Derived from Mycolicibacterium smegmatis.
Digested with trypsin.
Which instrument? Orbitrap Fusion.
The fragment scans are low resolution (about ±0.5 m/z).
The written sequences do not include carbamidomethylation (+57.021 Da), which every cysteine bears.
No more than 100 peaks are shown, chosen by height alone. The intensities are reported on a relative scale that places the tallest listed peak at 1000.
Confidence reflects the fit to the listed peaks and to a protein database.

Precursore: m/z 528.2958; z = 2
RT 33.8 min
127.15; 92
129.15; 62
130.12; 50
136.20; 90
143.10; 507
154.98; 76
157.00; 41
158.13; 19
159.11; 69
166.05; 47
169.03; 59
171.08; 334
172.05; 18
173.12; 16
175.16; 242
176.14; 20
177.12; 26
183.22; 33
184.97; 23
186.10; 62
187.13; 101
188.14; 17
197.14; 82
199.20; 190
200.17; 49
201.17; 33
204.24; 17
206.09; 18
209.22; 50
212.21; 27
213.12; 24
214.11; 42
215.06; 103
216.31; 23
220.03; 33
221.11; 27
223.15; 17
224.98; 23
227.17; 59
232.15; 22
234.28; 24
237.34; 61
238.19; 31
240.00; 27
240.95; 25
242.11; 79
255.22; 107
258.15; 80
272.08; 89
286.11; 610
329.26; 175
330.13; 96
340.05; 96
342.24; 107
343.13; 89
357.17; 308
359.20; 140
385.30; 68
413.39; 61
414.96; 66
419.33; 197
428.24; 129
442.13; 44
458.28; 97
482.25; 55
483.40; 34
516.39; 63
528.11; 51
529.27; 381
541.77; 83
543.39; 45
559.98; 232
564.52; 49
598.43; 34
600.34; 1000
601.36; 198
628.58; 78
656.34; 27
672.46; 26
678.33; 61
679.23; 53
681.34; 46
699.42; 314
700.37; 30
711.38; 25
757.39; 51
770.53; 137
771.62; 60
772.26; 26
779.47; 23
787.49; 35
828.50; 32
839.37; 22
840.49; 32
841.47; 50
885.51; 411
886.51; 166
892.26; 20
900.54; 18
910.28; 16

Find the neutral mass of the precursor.
1054.577 Da, from (m/z − 1.00728) × 2.

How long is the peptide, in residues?
A total of 11 residues.

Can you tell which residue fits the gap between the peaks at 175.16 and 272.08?
Peak-to-peak difference 96.92; matches proline (P), residue mass 97.05.

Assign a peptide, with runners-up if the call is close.
AVDAVAAVSPR
Posterior probability: 99%

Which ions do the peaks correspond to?
143.10 = a2, 171.08 = b2, 175.16 = y1, 255.22 = y2-NH3, 258.15 = a3, 272.08 = y2, 286.11 = b3, 329.26 = a4, 342.24 = y3-NH3, 357.17 = b4, 359.20 = y3, 428.24 = a5, 458.28 = y4, 598.43 = b7, 600.34 = y6, 601.36 = y6 M+1, 699.42 = y7, 700.37 = y7 M+1, 770.53 = y8, 771.62 = y8 M+1, 885.51 = y9, 886.51 = y9 M+1